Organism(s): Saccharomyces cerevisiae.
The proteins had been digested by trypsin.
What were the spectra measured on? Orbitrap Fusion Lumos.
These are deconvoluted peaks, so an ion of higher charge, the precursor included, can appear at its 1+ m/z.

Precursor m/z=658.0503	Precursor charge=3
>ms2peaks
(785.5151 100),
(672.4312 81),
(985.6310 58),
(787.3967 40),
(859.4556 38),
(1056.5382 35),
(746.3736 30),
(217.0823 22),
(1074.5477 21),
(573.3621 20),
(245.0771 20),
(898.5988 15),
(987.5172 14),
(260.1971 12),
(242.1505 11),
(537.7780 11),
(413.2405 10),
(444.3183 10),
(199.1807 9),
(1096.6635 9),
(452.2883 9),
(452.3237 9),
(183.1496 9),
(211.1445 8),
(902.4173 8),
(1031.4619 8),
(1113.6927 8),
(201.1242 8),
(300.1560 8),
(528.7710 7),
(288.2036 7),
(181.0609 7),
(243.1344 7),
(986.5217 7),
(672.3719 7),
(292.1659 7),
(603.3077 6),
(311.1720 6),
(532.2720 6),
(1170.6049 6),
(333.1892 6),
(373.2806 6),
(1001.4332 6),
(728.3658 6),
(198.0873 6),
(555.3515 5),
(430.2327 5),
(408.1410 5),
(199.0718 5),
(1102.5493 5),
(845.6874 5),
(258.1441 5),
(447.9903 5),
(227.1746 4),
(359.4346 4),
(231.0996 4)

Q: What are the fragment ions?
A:
- 260.1971: y(2)
- 373.2806: y(3)
- 444.3183: y(4)
- 573.3621: y(5)
- 672.4312: y(6)
- 785.5151: y(7)
- 898.5988: y(8)
- 985.6310: y(9)
- 1113.6927: y(10)
- 245.0771: b(2)
- 408.1410: b(3)
- 746.3736: b(6)
- 859.4556: b(7)
- 430.2327: b(7)++
- 987.5172: b(8)
- 1074.5477: b(9)
- 537.7780: b(9)++
- 555.3515: y(5)-H2O
- 1096.6635: y(10)-NH3
- 728.3658: b(6)-H2O
- 1056.5382: b(9)-H2O
- 528.7710: b(9)-H2O++
- 1170.6049: b(10)-NH3
- 217.0823: a(2)
- 183.1496: int PI-CO
- 199.1807: int IL-CO
- 201.1242: int SL
- 211.1445: int PI
- 227.1746: int IL
- 242.1505: int LQ
- 292.1659: int YK
- 300.1560: int VEA
- 413.2405: int IVEA
- 452.2883: int PILQ
- 452.3237: int KPIL

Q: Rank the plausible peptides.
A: DEYKPILQSLIVEALLK (99%)

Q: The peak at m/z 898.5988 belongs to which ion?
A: The annotation at m/z 898.5988 is y(8), which stands for the last 8 residues (LIVEALLK), charge 1+.

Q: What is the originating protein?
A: V-type proton ATPase subunit E (VMA4, P22203), residues 115 to 131.